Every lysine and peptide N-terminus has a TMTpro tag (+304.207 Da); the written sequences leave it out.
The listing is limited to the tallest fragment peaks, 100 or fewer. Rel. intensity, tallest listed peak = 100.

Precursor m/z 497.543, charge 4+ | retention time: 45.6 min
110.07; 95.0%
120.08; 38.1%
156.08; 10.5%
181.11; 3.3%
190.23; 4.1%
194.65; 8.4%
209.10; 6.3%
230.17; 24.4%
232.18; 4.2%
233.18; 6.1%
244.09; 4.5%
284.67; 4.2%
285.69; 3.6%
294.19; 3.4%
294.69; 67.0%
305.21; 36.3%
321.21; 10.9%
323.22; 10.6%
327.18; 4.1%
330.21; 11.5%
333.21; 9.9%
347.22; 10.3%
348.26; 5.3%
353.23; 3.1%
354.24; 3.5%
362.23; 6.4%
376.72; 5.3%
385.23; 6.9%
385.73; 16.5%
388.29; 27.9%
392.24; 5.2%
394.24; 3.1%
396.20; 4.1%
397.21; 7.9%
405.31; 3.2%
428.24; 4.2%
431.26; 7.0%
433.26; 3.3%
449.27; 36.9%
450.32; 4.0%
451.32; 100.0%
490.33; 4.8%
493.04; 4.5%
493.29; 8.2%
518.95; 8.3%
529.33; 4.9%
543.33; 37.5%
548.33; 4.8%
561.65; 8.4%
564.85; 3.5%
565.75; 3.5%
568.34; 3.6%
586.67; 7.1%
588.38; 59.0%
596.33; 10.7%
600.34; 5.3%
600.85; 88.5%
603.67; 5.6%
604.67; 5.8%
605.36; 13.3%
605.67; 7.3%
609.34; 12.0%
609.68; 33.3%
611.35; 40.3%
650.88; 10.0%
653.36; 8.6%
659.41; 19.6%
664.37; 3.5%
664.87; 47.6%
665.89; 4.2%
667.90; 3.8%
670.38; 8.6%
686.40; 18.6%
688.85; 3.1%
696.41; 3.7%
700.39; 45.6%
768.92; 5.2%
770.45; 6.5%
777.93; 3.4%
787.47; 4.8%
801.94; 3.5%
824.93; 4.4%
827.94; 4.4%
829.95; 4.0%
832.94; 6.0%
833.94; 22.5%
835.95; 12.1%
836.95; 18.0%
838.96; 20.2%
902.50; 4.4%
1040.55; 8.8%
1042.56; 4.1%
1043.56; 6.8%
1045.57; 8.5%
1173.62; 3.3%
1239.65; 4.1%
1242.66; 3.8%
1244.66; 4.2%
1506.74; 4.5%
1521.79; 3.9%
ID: GSFGKDQAHK [99%]
Mods: only the fixed ones; Elemental formula: C70[13C]21H146N18[15N]6O24; Intensity explained: 60%; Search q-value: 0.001; Protein: WD repeat-containing protein 36 (WDR36, Q8NI36); Precursor neutral mass: 1986.143 Da; Residues whose order the peaks leave open: none
Fragment matches:
ion	m/z
y1	451.32
y2	588.38
y2^2	294.69
y3	659.41
y3^2	330.21
y4	787.47
y4^2	394.24
y5	902.50
y6^2	667.90
y7^2	696.41
b1	362.23
b2	449.27
b3	596.33
b4	653.36
b5^2	543.33
b6^2	600.85
b7^2	664.87
b8^2	700.39
b9^2	768.92
y4-NH3	770.45
y4-NH3^2	385.73
b2-H2O	431.26
a3	568.34
prec-H2O^4	493.04
prec-NH3^4	493.29
int AH-CO	181.11
int AH	209.10
int DQ	244.09
int GK	490.33
int KD	548.33
int GKD	605.36
Imm-H	110.07
Imm-F	120.08
cleaved tag	305.21

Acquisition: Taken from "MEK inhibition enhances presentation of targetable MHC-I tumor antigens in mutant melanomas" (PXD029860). Source species: Homo sapiens. The study asks how MEK inhibition changes the repertoire of MHC-I-presented peptides in NRAS or BRAF mutant melanoma cell lines. Quantitative immunopeptidomics, with ubiquitination and protein expression profiling, compared MEK inhibitor-treated cells with controls to find upregulated tumor antigens that can then be targeted with pMHC-specific T cell engagers and antibody drug conjugates. Conditions of this sample: strain: SK-MEL-28; material: melanoma cells. Digestion enzyme: trypsin. Fragmentation: HCD; instrument: Orbitrap Exploris 480.